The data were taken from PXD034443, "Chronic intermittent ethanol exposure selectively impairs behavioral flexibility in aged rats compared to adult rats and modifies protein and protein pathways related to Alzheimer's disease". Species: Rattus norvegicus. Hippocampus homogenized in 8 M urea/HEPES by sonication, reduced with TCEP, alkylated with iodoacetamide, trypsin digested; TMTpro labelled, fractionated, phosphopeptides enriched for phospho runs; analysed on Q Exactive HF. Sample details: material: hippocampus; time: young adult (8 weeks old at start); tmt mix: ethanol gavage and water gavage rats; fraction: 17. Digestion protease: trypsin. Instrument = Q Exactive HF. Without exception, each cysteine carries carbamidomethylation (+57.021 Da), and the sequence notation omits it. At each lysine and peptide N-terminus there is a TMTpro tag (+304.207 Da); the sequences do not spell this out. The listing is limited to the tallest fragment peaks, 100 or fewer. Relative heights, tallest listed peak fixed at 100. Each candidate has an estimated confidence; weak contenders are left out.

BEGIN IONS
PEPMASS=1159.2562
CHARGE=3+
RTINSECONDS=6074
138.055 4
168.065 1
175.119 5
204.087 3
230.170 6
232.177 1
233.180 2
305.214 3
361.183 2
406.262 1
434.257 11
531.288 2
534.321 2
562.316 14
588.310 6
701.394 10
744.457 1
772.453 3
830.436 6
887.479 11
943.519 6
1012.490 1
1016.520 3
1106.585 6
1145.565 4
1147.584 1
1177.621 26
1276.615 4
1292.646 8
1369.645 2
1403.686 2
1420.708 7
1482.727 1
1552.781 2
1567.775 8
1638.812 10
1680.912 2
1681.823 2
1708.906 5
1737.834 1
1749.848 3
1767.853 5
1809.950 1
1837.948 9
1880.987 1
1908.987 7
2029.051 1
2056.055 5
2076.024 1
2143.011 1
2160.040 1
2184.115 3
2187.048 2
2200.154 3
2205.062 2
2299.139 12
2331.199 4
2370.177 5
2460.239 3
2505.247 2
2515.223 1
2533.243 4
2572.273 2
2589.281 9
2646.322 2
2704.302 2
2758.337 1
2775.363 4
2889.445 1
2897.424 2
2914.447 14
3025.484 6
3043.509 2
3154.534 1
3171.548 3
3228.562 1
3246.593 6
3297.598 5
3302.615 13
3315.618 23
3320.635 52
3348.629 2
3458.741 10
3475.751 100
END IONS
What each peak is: 175.119 (y1 +R), 361.183 (y3 +GE), 531.288 (y5 +GL), 588.310 (y6 +G), 701.394 (y7 +L), 830.436 (y8 +E), 943.519 (y9 +L), 1106.585 (y10 +Y), 1177.621 (y11 +A), 1292.646 (y12 +N[Deamidated]), 1420.708 (y13 +Q), 1567.775 (y14 +F), 1638.812 (y15 +A), 1767.853 (y16 +E), 2200.154 (y17 +K), 2331.199 (y18 +M), 2460.239 (y19 +E), 2589.281 (y20 +E), 2704.302 (y21 +D), 2914.447 (y23 +PL), 434.257 (b1 +E), 562.316 (b2 +Q), 772.453 (b4 +PL), 887.479 (b5 +D), 1016.520 (b6 +E), 1145.565 (b7 +E), 1276.615 (b8 +M), 1708.906 (b9 +K), 1837.948 (b10 +E), 1908.987 (b11 +A), 2056.055 (b12 +F), 2184.115 (b13 +Q), 2299.139 (b14 +N[Deamidated]), 2370.177 (b15 +A), 2533.243 (b16 +Y), 2646.322 (b17 +L), 2775.363 (b18 +E), 1403.686 (y13-NH3), 1749.848 (y16-H2O), 2572.273 (y20-NH3), 2897.424 (y23-NH3), 3025.484 (y24-NH3), 2515.223 (b16-H2O), 2758.337 (b18-NH3), 406.262 (a1), 534.321 (a2), 744.457 (a4), 1680.912 (a9), 1809.950 (a10), 1880.987 (a11), 2505.247 (a16), 3475.751 (precursor), 305.214 (intact tag)
Call: EQPLDEEMKEAFQN[Deamidated]AYLELGGLGER
Probability correct: 99%
Other candidates: nothing close
Intensity explained: 71% | Cleavages seen: 21 of 24 | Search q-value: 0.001 | Order not shown by the fragments: P3-L4, G21-L22, G23-E24